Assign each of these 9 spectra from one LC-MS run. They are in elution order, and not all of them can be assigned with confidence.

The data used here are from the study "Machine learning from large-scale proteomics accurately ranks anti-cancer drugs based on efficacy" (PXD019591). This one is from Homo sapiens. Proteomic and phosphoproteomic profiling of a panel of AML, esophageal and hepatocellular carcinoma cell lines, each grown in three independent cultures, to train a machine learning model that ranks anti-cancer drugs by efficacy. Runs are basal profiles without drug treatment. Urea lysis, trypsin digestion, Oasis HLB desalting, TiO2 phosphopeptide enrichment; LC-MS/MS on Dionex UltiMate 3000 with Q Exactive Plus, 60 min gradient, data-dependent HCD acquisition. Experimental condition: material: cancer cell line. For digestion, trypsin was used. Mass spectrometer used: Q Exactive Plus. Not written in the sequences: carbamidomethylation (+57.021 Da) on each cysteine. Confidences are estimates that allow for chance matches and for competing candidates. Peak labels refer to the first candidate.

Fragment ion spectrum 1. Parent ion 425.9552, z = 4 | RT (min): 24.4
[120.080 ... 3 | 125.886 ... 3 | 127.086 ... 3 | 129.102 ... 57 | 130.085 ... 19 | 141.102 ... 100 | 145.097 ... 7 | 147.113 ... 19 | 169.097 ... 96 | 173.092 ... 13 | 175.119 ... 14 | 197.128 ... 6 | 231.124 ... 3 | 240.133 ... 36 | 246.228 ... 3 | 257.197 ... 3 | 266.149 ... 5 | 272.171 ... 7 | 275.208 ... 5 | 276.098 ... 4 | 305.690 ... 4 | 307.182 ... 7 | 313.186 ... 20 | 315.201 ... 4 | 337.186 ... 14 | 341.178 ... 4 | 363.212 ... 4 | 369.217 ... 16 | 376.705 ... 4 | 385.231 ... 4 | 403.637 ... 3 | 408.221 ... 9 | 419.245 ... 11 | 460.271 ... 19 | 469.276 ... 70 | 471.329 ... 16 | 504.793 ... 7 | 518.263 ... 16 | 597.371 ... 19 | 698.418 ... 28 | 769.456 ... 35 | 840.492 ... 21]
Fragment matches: no ion series assigned
Possible peptides: unassigned
Neutral mass: 1699.792 Da

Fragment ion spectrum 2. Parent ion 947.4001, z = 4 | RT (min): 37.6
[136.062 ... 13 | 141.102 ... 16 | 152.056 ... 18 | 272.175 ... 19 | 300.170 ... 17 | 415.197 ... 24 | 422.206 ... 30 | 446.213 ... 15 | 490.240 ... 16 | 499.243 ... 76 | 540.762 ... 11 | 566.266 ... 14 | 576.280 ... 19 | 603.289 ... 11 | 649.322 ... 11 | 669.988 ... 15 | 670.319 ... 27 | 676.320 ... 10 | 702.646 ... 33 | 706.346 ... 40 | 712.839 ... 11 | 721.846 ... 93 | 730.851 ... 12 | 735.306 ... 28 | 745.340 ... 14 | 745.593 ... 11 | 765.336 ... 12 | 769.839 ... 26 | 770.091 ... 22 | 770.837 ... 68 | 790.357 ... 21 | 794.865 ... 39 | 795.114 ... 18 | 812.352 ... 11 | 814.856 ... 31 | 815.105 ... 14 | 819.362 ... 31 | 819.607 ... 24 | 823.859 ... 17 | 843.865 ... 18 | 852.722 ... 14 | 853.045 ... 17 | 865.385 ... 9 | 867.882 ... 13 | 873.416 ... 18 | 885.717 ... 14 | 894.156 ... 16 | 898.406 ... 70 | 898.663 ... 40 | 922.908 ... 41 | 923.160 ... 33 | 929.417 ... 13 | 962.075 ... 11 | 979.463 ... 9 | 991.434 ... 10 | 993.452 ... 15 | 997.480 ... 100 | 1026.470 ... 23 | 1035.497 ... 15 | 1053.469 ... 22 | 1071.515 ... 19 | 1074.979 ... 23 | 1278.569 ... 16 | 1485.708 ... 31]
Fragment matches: a2 (272.175), b2 (300.170), b3 (415.197), y9^2 (422.206), y11-18^2 (490.240), y11^2 (499.243), y12-98^2 (540.762), y13-98^2 (576.280), y7 (649.322), y8 (706.346), y16-98^2 (721.846), y22^3 (735.306), y16^2 (770.837), y17-98^2 (812.352), precursor-98^4 (922.908), precursor-98^4 13C (923.160), y11-18 (979.463), y11 (997.480), b9 (1035.497), y22-98^2 (1053.469), b21-98^2 (1074.979), b15-98 (1485.708)
Possible peptides:
- IWDPTPSHTPAGAAT[Phospho]PGRGDT[Phospho]PGHAT[Phospho]PGHGGATSSAR 0.45
- IWDPTPSHT[Phospho]PAGAATPGRGDT[Phospho]PGHAT[Phospho]PGHGGATSSAR 0.20
- IWDPT[Phospho]PSHTPAGAATPGRGDT[Phospho]PGHAT[Phospho]PGHGGATSSAR 0.15
- IWDPTPS[Phospho]HTPAGAATPGRGDT[Phospho]PGHAT[Phospho]PGHGGATSSAR 0.10
The doubt is over which residue is modified.
Source protein: Splicing factor 3B subunit 1 (SF3B1, O75533)
Neutral mass: 3785.571 Da

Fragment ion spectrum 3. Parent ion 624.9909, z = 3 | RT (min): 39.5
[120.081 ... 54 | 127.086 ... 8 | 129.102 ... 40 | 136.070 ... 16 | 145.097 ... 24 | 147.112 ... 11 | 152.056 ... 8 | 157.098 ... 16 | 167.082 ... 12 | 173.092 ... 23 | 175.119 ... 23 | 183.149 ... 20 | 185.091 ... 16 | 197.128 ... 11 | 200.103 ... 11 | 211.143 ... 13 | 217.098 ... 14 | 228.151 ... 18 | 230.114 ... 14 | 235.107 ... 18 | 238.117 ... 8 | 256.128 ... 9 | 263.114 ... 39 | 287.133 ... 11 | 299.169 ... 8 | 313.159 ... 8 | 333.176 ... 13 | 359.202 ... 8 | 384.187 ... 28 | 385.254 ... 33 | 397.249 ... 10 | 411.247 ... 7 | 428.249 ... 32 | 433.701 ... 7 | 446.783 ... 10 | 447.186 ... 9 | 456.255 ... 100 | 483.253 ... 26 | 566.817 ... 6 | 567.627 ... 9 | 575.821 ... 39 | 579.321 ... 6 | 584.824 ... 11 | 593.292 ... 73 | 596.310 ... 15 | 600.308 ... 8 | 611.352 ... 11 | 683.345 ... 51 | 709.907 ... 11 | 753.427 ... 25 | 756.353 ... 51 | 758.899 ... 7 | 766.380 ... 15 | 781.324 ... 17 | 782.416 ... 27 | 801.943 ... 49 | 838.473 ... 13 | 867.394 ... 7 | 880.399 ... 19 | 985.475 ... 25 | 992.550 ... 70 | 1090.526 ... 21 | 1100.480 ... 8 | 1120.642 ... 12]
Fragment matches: a2 (145.097), b2 (173.092), y1 (175.119), internal-PSA-18 (238.117), internal-PSA (256.128), internal-SAQ (287.133), internal-AQV (299.169), y3 (359.202), internal-PSAQ (384.187), y4 (456.255), internal-PSAQV (483.253), y16^3 (567.627), y6-98 (596.310), internal-PSAQVK (611.352), y7-98 (683.345), y14-98^2 (709.907), y15-98^2 (753.427), y14^2 (758.899), y7 (781.324), y8-98 (782.416), y16-98^2 (801.943), y8 (880.399), y10-98 (992.550), y10 (1090.526), y11-98 (1120.642)
Possible peptides:
- ATPSAQVKPIVSAS[Phospho]PPSR 0.98
PTMs: phosphorylation on S14
Calculated mass: 1871.9506 Da
Matched intensity: 46%
Source protein: RNA-binding protein 33 (RBM33, Q96EV2)
Neutral mass: 1871.951 Da
Peptide ends: one end was not made by the enzyme

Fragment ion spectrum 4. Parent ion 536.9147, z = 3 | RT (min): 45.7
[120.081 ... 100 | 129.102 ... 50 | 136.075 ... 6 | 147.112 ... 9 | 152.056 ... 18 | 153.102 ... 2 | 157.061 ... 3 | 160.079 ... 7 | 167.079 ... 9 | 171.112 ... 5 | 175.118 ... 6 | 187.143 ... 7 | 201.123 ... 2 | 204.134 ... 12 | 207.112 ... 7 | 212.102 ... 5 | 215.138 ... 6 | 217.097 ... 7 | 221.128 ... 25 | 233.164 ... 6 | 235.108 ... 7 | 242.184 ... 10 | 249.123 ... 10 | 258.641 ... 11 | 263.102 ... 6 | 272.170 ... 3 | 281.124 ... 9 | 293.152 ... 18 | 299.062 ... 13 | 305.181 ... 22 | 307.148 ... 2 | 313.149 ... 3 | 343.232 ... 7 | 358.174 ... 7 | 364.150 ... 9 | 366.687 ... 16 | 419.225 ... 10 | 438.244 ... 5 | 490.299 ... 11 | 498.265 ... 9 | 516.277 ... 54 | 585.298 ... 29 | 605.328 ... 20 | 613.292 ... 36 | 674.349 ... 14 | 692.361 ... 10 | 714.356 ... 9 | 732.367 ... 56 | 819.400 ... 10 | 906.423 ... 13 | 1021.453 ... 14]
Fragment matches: imm(F) (120.081), y1-18 (129.102), y1 (147.112), internal-LT-28 (187.143), y2 (204.134), internal-SF-28 (207.112), internal-PN (212.102), internal-LT (215.138), internal-SF-18 (217.097), internal-TF-28 (221.128), internal-SF (235.108), b2 (242.184), internal-TF (249.123), y5^2 (258.641), internal-FD (263.102), y6-98^2 (293.152), y3 (305.181), internal-PNT (313.149), b3 (343.232), internal-TFD (364.150), y7-98^2 (366.687), y4 (419.225), b4 (490.299), y5-18 (498.265), y5 (516.277), y6-98 (585.298), b5 (605.328), b6-18 (674.349), b6 (692.361), y7-98 (732.367), y8-98 (819.400), y9-98 (906.423), y10-98 (1021.453)
Possible peptides:
- KLTFDSSFS[Phospho]PNTGK 0.99
PTMs: phosphorylation on S9
Calculated mass: 1607.7233 Da
Matched intensity: 80%
Source protein: Non-selective voltage-gated ion channel VDAC1 (VDAC1, P21796)
Neutral mass: 1607.722 Da
Peptide ends: one end was not made by the enzyme

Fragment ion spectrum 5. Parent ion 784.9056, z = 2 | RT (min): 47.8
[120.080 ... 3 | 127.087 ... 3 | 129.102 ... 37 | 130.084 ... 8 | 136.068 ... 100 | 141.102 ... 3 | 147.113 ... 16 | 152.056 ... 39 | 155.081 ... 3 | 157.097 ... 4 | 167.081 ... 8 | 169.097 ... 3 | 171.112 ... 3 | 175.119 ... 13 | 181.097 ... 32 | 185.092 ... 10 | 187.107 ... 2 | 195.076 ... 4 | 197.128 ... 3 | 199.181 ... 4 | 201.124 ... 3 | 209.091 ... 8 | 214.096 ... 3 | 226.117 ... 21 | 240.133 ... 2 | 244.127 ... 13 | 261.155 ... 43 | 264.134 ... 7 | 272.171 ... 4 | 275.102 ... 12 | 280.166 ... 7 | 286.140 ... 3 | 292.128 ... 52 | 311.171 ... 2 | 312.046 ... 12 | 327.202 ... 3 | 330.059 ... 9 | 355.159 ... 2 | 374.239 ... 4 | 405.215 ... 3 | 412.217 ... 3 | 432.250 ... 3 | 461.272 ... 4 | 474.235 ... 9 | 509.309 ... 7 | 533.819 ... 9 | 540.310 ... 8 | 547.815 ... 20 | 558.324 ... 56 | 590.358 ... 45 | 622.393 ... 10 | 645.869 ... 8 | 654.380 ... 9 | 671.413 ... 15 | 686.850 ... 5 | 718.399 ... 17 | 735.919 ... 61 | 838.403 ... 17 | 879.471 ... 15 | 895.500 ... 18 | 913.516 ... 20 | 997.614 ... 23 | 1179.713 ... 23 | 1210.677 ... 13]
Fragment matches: y1-18 (129.102), y1-17 (130.084), y1 (147.113), internal-PS-28 (157.097), internal-PS-18 (167.081), internal-PS (185.092), internal-SI (201.124), y2-17 (244.127), y2 (261.155), a2 (264.134), b2-17 (275.102), b2 (292.128), y6-18^2 (327.202), y3 (374.239), b3 (405.215), internal-PSIN (412.217), y4 (461.272), b4-98 (474.235), y10-98^2 (533.819), y5-18 (540.310), y5 (558.324), y11-98^2 (590.358), y6-17 (654.380), y6 (671.413), precursor-98^2 (735.919), b8-98 (913.516), y9 (997.614), y11-98 (1179.713), b11-98 (1210.677)
Possible peptides:
- YQLS[Phospho]PTKLPSINK 0.99
PTMs: phosphorylation on S4
Calculated mass: 1567.8011 Da
Matched intensity: 56%
Source protein: Nibrin (NBN, O60934)
Neutral mass: 1567.797 Da
Peptide ends: one end was not made by the enzyme

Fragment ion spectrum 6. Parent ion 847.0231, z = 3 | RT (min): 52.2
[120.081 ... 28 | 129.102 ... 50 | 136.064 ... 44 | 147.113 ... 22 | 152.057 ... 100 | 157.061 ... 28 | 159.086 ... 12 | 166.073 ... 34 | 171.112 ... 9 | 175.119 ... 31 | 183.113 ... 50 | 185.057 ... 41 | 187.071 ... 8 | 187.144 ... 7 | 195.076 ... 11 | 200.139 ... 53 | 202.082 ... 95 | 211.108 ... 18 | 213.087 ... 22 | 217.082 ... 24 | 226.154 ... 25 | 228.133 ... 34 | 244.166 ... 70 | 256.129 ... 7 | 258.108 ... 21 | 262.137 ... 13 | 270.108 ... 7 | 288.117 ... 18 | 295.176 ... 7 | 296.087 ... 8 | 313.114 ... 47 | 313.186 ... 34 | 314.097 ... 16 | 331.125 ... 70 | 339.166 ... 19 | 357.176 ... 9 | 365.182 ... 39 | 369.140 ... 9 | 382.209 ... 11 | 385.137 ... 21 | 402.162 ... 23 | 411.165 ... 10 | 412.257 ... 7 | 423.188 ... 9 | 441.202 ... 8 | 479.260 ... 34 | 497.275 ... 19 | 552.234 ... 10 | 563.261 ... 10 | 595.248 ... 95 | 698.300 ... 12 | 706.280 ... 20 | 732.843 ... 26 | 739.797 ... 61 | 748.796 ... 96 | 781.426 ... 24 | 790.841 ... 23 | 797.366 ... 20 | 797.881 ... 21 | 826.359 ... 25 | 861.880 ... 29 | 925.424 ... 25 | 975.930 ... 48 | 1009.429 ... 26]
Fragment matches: imm(F) (120.081), y1-18 (129.102), y1 (147.113), b2-17 (185.057), b2 (202.082), y2-18 (226.154), y2 (244.166), internal-AAD (258.108), internal-SEA-18 (270.108), internal-SEA (288.117), b3-18 (313.114), y3-98 (313.186), b3-17 (314.097), b3 (331.125), b4-17 (385.137), b4 (402.162), y3 (411.165), y5-98 (497.275), y5 (595.248), y6-18 (706.280), y13^2 (790.841)
Possible peptides:
- NSEAADLEESFNEHELEPSS[Phospho]PK 0.90
PTMs: phosphorylation on S20
Calculated mass: 2538.0435 Da
Matched intensity: 41%
Source protein: Isoform 2 of PHD finger protein 6 (PHF6, Q8IWS0-2)
Neutral mass: 2538.047 Da
Peptide ends: one end was not made by the enzyme

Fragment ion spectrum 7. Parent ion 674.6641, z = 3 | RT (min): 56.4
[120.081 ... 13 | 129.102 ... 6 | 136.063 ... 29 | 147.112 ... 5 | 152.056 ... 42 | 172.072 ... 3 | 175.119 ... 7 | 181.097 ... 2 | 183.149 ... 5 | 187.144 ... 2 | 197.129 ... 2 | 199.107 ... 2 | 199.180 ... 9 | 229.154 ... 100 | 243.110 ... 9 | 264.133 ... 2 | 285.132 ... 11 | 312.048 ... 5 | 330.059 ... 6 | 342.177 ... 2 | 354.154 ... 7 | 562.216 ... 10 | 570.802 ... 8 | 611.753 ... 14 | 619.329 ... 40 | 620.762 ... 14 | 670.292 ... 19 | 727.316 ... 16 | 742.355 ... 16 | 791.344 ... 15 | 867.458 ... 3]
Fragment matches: imm(F) (120.081), internal-PT-18 (181.097), internal-VP (197.129), internal-PT (199.107), y2 (229.154), internal-NQ (243.110), b2 (285.132), internal-VNQ (342.177), b3-98 (354.154), b9-18^2 (562.216), b10-18^2 (611.753), b10^2 (620.762), b11^2 (670.292), b12^2 (727.316), b13-98^2 (742.355), b13^2 (791.344)
Possible peptides:
- FHS[Phospho]PHQEPTVVNQIVPL 0.85
PTMs: phosphorylation on S3
Calculated mass: 2020.9772 Da
Matched intensity: 59%
Source protein: Poly(A) RNA polymerase GLD2 (TENT2, Q6PIY7)
Neutral mass: 2020.970 Da
Peptide ends: one end was not made by the enzyme

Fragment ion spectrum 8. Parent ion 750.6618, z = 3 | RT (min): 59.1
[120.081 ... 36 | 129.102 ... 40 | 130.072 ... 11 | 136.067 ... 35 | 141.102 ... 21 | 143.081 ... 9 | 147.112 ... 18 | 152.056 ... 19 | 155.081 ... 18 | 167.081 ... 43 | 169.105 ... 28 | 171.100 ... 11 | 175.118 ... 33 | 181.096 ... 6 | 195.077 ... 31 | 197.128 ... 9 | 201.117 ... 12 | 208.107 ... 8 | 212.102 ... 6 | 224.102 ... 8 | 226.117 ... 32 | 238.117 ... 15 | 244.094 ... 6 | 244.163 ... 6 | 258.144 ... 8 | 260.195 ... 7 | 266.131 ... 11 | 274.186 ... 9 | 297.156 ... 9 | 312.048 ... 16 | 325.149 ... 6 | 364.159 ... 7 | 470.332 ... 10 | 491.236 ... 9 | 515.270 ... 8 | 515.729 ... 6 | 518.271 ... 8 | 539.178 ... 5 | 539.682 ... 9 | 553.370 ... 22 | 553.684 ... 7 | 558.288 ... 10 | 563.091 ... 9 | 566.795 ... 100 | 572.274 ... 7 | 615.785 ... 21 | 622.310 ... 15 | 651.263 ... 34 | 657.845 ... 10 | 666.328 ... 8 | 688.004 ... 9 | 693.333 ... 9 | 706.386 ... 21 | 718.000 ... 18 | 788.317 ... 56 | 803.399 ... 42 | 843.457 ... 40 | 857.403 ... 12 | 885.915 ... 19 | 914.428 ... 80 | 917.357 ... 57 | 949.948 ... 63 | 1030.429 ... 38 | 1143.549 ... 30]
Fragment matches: y1 (175.118), internal-PAG (226.117), b4-98 (325.149), y4 (491.236), y8^2 (515.729), y9^2 (572.274), y5 (651.263), y11^2 (693.333), precursor-98^3 (718.000), y6 (788.317), y15^2 (857.403), y16^2 (885.915), y17^2 (914.428), y7 (917.357), y18^2 (949.948), y9 (1143.549)
Possible peptides:
- SS[Phospho]PAGGGAEALELLEHCGVCR 0.65
- S[Phospho]SPAGGGAEALELLEHCGVCR 0.35
The doubt is over which residue is modified.
Source protein: Transcription intermediary factor 1-beta (TRIM28, Q13263)
Neutral mass: 2248.964 Da

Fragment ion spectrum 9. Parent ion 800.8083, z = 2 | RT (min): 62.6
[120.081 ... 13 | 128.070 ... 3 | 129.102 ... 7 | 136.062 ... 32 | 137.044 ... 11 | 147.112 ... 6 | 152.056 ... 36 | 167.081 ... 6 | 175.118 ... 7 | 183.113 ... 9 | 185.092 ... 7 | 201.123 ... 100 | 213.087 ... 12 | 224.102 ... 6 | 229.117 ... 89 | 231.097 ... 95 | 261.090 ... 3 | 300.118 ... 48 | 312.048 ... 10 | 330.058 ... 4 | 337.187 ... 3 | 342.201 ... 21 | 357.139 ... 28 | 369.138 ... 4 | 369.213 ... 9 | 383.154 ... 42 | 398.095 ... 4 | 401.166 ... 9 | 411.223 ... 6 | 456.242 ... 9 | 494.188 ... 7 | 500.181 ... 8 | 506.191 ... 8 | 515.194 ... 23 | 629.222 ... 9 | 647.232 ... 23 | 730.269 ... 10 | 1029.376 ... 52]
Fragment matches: a2 (201.123), y2-18 (213.087), b2 (229.117), y2 (231.097), internal-ME (261.090), y3-98 (300.118), b3 (342.201), y3 (398.095), y4-98 (401.166), b4 (456.242), internal-PDSSME (647.232)
Possible peptides:
- DILNPDSSMETS[Phospho]PD 0.90
PTMs: phosphorylation on S12
Calculated mass: 1599.6011 Da
Matched intensity: 53%
Source protein: Gamma-interferon-inducible protein 16 (IFI16, Q16666)
Neutral mass: 1599.602 Da
Peptide ends: one end was not made by the enzyme